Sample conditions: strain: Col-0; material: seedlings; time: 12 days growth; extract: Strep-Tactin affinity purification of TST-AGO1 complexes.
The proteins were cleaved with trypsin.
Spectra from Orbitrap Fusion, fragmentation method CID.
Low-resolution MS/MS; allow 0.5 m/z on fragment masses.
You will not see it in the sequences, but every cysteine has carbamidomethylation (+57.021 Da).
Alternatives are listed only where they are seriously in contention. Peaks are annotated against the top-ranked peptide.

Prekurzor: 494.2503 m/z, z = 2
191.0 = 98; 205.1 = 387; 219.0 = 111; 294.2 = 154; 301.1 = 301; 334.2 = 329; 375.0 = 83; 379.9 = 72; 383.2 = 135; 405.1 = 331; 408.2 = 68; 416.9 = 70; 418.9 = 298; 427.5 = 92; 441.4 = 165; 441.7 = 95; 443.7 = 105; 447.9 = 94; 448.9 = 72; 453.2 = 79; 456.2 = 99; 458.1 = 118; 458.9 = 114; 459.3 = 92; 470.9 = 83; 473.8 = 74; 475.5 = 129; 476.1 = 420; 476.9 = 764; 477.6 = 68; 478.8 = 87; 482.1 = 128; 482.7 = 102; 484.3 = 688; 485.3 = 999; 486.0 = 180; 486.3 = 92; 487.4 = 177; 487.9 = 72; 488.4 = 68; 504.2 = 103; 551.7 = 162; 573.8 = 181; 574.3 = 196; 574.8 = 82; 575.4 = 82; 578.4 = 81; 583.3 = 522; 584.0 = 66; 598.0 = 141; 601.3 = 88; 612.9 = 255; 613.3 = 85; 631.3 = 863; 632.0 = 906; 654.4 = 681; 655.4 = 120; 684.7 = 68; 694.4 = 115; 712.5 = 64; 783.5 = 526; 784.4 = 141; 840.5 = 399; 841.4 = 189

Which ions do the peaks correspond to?
a2+ 191.0, b2+ 219.0, y3+ 375.0, p-H2O++ 485.3, y4+ 504.2, b5+ 613.3, y5+ 632.0

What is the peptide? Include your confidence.
SMHKEVEK
ID confidence: secure

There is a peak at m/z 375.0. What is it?
Peak m/z 375.0 -> y3+: the last 3 residues (VEK), charge 1+.